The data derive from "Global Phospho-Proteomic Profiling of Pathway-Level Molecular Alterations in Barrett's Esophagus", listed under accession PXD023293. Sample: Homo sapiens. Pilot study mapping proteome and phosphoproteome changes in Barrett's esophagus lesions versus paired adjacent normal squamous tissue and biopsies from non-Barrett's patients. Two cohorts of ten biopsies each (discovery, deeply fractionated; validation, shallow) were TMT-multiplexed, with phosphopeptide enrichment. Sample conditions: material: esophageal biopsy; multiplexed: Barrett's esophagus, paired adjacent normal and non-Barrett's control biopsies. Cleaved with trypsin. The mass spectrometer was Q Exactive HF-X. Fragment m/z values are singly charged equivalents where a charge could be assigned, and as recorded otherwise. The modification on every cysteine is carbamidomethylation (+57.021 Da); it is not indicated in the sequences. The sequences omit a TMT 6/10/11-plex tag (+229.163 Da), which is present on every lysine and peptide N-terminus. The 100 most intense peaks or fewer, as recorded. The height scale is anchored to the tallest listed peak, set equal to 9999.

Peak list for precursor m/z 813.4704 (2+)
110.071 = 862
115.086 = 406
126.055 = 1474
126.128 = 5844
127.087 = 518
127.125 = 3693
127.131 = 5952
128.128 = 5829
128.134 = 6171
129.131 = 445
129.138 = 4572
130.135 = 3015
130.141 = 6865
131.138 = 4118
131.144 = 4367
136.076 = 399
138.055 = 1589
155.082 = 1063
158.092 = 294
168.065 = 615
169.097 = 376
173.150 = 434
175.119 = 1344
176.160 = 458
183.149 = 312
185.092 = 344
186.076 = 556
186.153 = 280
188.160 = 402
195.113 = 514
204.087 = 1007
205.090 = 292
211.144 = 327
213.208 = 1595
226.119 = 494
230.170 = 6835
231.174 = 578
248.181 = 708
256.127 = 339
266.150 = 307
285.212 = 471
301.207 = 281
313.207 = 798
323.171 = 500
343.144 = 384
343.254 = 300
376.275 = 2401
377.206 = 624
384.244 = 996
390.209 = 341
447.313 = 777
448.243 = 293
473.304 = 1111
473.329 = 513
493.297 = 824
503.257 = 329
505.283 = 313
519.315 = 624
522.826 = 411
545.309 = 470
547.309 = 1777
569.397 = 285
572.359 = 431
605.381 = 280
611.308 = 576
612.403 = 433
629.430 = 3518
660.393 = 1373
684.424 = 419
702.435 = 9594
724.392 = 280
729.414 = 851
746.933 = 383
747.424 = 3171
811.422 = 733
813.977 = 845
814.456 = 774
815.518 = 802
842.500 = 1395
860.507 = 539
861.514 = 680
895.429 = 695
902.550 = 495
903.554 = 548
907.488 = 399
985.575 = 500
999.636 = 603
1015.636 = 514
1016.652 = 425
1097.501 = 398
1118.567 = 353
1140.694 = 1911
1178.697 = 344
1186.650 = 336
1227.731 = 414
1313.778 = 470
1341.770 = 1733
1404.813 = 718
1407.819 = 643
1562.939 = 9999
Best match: M[Oxidation]AYLSIPGTAK (prob. 99%)
Modifications: oxidation on M1 | Elemental formula: C68[13C]8H126N14[15N]2O20S | Matched intensity: 61% | Backbone bonds with an ion: 9 of 10 | Stretches of unproven order: G8-T9
What each peak is:
126.128  reporter
127.125  reporter
127.131  reporter
128.128  reporter
128.134  reporter
129.131  reporter
129.138  reporter
130.135  reporter
130.141  reporter
131.138  reporter
131.144  reporter
136.076  imm(Y)
230.170  intact tag
231.174  intact tag M+1
376.275  y1
377.206  b1
384.244  b2-CH4SO
447.313  y2
448.243  b2
547.309  b3-CH4SO
605.381  y4
611.308  b3
660.393  b4-CH4SO
684.424  y5-H2O
702.435  y5
724.392  b4
747.424  b5-CH4SO
811.422  b5
815.518  y6
860.507  b6-CH4SO
902.550  y7
903.554  y7 M+1
1015.636  y8
1178.697  y9